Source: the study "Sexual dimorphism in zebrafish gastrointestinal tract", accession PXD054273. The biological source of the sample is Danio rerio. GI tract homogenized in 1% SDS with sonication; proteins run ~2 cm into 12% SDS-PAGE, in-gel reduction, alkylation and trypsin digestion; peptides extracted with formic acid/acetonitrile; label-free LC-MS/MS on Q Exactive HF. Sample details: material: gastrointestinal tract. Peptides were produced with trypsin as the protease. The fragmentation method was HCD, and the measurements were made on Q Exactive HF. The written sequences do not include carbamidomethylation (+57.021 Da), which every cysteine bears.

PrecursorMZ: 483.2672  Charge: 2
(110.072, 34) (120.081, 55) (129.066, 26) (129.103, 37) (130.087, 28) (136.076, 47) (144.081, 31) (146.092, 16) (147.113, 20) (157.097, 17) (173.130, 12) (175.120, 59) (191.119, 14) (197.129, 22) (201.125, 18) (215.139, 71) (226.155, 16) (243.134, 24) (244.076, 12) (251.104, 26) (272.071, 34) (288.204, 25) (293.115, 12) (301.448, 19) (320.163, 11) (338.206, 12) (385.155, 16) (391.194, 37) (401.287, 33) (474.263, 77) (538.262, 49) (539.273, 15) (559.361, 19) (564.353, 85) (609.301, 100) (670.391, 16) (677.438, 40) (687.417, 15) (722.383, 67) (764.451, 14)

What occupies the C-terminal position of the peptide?
It is arginine (R).

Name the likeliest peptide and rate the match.
  QCIYIIR (firm)

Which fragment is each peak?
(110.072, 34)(unknown) (120.081, 55)(unknown) (129.066, 26)(unknown) (129.103, 37)(unknown) (130.087, 28)(unknown) (136.076, 47)(imm(Y)) (144.081, 31)(unknown) (146.092, 16)(unknown) (147.113, 20)(unknown) (157.097, 17)(unknown) (173.130, 12)(unknown) (175.120, 59)(y1) (191.119, 14)(unknown) (197.129, 22)(unknown) (201.125, 18)(unknown) (215.139, 71)(unknown) (226.155, 16)(unknown) (243.134, 24)(unknown) (244.076, 12)(unknown) (251.104, 26)(unknown) (272.071, 34)(b2-NH3) (288.204, 25)(y2) (293.115, 12)(unknown) (301.448, 19)(unknown) (320.163, 11)(unknown) (338.206, 12)(unknown) (385.155, 16)(b3-NH3) (391.194, 37)(unknown) (401.287, 33)(y3) (474.263, 77)(precursor-H2O²⁺) (538.262, 49)(unknown) (539.273, 15)(unknown) (559.361, 19)(unknown) (564.353, 85)(y4) (609.301, 100)(unknown) (670.391, 16)(unknown) (677.438, 40)(y5) (687.417, 15)(unknown) (722.383, 67)(unknown) (764.451, 14)(unknown)

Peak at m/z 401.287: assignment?
m/z 401.287 corresponds to y3, i.e. the last 3 residues (IIR), charge 1+.

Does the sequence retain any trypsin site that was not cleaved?
Zero.